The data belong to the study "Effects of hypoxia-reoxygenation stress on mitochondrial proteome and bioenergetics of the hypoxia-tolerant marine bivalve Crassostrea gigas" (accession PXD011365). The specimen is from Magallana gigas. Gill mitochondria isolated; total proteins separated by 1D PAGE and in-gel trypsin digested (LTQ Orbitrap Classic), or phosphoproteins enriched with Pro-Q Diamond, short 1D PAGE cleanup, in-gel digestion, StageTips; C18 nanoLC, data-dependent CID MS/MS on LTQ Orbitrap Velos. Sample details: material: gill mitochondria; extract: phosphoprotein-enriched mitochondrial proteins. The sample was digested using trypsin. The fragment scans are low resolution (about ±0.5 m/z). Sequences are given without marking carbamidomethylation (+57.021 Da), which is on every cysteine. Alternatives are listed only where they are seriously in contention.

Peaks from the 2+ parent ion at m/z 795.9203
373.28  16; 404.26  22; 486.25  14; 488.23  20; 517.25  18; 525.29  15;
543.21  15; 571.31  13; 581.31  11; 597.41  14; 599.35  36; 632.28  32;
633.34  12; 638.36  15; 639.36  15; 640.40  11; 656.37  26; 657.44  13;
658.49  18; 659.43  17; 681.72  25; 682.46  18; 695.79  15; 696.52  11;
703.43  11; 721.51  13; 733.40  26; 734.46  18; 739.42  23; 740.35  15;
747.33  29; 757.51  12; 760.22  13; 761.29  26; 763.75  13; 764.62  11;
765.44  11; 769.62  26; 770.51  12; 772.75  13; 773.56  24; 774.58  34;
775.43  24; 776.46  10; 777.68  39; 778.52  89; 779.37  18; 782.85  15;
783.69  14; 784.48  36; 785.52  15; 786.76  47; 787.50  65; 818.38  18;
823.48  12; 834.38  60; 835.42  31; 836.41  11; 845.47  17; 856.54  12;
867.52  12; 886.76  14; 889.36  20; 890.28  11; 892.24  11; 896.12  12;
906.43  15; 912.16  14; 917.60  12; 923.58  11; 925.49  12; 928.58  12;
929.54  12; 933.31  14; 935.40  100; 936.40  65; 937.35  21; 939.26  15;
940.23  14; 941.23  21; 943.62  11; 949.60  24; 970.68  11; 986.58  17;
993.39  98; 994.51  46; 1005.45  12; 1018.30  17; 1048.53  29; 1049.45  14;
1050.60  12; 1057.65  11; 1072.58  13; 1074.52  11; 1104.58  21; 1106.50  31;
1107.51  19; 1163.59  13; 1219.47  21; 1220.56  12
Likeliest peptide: LSLNDLTTTDIQTR
Conf.: secure, 99%
Monoisotopic mass: 1589.8261 Da
Error: -0.0 ppm
Bond coverage: 8 of 13
Ions assigned: 404.26 -> y3; 517.25 -> y4; 632.28 -> y5; 733.40 -> y6; 834.38 -> y7; 935.40 -> y8; 1048.53 -> y9; 1163.59 -> y10; 543.21 -> b5; 656.37 -> b6; 1074.52 -> b10; 638.36 -> b6-H2O; 739.42 -> y13^2 or b7-H2O; 786.76 -> prec-H2O^2; 633.34 -> y5 iso1; 657.44 -> b6 iso1; 835.42 -> y7 iso1; 936.40 -> y8 iso1; 1049.45 -> y9 iso1